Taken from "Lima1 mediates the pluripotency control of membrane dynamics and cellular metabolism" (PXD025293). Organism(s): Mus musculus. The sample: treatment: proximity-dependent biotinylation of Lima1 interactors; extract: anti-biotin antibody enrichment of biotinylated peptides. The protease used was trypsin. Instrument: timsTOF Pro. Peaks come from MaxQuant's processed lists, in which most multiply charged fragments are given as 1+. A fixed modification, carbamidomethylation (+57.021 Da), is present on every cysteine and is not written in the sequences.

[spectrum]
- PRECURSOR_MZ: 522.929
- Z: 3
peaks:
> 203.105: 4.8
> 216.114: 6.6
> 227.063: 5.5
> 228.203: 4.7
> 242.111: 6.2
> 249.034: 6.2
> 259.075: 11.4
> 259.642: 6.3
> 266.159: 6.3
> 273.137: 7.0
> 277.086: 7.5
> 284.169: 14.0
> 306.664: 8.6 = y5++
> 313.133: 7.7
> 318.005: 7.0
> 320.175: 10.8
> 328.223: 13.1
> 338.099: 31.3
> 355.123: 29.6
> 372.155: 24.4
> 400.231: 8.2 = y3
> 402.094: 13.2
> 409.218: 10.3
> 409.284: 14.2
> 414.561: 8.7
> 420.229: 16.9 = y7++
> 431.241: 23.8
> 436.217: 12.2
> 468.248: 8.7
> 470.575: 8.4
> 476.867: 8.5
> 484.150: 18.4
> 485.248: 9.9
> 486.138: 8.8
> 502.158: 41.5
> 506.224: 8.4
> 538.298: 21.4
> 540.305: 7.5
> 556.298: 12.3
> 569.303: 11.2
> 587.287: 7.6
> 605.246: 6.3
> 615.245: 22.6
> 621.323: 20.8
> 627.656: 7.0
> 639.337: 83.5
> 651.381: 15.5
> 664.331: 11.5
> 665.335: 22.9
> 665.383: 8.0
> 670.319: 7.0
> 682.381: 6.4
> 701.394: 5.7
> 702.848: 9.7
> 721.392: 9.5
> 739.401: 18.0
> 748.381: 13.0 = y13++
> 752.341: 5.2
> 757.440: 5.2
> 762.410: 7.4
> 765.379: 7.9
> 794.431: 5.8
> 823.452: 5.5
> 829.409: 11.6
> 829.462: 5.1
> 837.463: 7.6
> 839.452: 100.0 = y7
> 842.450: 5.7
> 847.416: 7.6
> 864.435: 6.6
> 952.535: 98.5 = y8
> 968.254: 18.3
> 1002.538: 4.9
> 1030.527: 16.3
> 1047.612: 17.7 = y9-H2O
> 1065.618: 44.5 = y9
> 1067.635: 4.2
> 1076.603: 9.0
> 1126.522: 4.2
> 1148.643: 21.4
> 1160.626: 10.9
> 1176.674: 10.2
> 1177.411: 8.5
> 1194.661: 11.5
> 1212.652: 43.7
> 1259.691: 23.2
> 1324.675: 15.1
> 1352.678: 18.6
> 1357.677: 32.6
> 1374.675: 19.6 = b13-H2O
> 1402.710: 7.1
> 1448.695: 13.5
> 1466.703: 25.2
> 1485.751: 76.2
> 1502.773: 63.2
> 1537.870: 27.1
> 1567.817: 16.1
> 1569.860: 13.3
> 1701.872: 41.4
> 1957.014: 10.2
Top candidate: AEEGDLLINPDQPR
Confidence: 0.90
Competing matches: none
Share of listed intensity explained: 20% | Bonds covered: 6 of 13 | Protein: Leucine-rich repeat serine/threonine-protein kinase 2 (Lrrk2, Q5S006)